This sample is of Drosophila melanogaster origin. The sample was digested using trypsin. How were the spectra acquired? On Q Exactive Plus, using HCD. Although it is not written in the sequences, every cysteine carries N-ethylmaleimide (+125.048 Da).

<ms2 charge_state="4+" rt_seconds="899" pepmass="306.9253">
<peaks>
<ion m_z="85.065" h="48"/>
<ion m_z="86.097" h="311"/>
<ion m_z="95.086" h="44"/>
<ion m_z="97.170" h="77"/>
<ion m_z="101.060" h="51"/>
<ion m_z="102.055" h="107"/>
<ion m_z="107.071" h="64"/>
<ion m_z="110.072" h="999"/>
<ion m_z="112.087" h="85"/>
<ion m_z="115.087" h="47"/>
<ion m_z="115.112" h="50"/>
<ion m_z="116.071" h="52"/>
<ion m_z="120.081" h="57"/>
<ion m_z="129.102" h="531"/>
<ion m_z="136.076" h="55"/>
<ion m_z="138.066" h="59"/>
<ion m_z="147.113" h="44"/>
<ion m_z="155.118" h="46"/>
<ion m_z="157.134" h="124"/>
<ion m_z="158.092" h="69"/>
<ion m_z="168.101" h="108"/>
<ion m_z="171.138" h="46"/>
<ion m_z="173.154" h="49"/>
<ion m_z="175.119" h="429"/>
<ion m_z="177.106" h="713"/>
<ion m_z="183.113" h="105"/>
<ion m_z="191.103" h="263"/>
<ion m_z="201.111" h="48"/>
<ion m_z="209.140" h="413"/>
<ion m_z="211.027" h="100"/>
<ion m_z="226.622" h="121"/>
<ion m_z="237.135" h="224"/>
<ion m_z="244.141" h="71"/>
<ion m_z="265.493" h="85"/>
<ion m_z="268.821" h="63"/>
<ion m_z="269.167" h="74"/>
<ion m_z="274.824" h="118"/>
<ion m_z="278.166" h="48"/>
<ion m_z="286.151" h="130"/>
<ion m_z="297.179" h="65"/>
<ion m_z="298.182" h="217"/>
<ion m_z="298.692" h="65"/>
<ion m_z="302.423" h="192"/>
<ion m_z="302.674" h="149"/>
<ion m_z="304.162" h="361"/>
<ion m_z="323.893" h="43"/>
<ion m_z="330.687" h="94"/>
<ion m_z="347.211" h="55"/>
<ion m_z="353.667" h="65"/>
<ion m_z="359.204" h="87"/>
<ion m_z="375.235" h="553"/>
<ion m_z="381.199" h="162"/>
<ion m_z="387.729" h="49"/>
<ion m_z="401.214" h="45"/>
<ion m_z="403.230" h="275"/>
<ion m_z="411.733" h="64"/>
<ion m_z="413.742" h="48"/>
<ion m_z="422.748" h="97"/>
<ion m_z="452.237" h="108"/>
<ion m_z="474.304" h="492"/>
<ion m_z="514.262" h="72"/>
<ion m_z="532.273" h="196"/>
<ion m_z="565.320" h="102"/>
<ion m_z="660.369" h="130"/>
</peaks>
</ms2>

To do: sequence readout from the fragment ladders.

The precursor ion (m/z 306.9253, charge 4+) has a neutral mass of 1223.672 Da.

Here is the y series, read from the C-terminus and starting from water plus a proton (19.018):
y1 175.119: +156.101 = R
y2 304.162: +129.043 = E
y3 403.230: +99.068 = V
y4 532.273: +129.043 = E
y5 660.369: +128.096 = K
How far from the last y ion to MH+? 564.31 = unidentified residues

Start at 1.007 (a proton) and follow the b series from the N-terminus:
b2 244.141: +243.134 = tentatively D + K, or R + S, order unknown
b3 381.199: +137.058 = H
b4 452.237: +71.038 = A
b5 565.320: +113.083 = L/I

So far the sequence reads <243.134>HALKEVER, with masses in place of the unread parts. Each L may be isoleucine.

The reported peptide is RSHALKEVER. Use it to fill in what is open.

Gap 243.134 -> RS (243.133)
The peptide's calculated mass is 1223.673 Da.

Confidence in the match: very high, 99%
Fragment matches:
- 175.119: y1
- 304.162: y2
- 403.230: y3
- 532.273: y4
- 660.369: y5
- 330.687: y5++
- 422.748: y7++
- 244.141: b2
- 381.199: b3
- 191.103: b3++
- 452.237: b4
- 226.622: b4++
- 565.320: b5
- 347.211: b6++
- 411.733: b7++
- 274.824: b7+++
- 158.092: y1-NH3
- 286.151: y2-H2O
- 514.262: y4-H2O
- 413.742: y7-H2O++
- 302.423: prec-H2O++++
- 86.097: imm L/I
- 102.055: imm E
- 110.072: imm H
- 112.087: imm R-NH3
- 302.674: prec-H2O++++ iso1